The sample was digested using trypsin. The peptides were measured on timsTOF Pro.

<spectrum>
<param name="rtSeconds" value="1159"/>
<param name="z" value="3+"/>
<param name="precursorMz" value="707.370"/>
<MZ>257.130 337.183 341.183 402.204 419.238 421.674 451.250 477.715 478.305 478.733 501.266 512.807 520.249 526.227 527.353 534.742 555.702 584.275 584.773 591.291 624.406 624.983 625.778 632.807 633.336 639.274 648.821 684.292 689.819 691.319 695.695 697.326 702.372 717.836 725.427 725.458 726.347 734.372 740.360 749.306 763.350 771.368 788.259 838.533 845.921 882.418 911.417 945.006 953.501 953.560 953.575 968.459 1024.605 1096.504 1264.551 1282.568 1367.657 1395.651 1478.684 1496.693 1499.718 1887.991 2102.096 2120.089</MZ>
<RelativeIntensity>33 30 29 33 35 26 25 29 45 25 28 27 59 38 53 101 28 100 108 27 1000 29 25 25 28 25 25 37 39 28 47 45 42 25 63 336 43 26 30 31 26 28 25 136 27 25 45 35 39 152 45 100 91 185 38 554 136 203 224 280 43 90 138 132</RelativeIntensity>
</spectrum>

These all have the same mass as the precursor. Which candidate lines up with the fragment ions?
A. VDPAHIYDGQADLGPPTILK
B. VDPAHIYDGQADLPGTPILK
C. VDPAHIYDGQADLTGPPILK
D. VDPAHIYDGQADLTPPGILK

(D)

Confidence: secure
Fragment matches: 419.238 [internal PAHI], 478.305 [internal PPGIL], 512.807 [y10++], 520.249 [b5+], 527.353 [y5+], 584.275 [b11++], 584.773 [b11++ isotope], 624.406 [y6+], 633.336 [b6+], 689.819 [b13-NH3++], 697.326 [internal PAHIYD], 725.458 [y7+], 838.533 [y8+], 845.921 [b16++], 911.417 [b8+], 945.006 [y18-NH3++], 953.501 [y18++], 953.560 [y9+], 968.459 [b9+], 1024.605 [y10+], 1096.504 [b10+], 1264.551 [b12-H2O+], 1282.568 [b12+], 1367.657 [a13+], 1395.651 [b13+], 1478.684 [b14-H2O+], 1496.693 [b14+], 1887.991 [y18-H2O+], 2120.089 [prec+]